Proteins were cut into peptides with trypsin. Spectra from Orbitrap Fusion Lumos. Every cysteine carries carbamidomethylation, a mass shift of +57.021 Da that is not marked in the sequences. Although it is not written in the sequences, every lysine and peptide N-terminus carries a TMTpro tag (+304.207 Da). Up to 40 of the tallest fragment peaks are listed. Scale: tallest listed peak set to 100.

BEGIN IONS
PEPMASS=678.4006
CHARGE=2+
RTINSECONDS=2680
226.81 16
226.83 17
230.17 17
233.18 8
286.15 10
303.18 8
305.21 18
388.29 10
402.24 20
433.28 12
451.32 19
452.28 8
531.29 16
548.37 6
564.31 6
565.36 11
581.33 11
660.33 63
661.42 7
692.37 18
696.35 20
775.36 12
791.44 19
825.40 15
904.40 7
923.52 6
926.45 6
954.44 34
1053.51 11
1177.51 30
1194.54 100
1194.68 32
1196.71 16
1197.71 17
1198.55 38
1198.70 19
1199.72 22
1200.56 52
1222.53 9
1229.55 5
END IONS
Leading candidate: QMQVGGK
ID confidence: 0.90
Mods: only the fixed ones
Formula: C46[13C]14H104N12[15N]4O16S
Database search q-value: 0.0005
Neutral mass: 1354.787 Da
Order not shown by the fragments: none
Annotated peaks:
| m/z | ion |
|---|---|
| 451.32 | y1 |
| 565.36 | y3 |
| 923.52 | y6 |
| 433.28 | b1 |
| 564.31 | b2 |
| 692.37 | b3 |
| 791.44 | b4 |
| 305.21 | tag ion |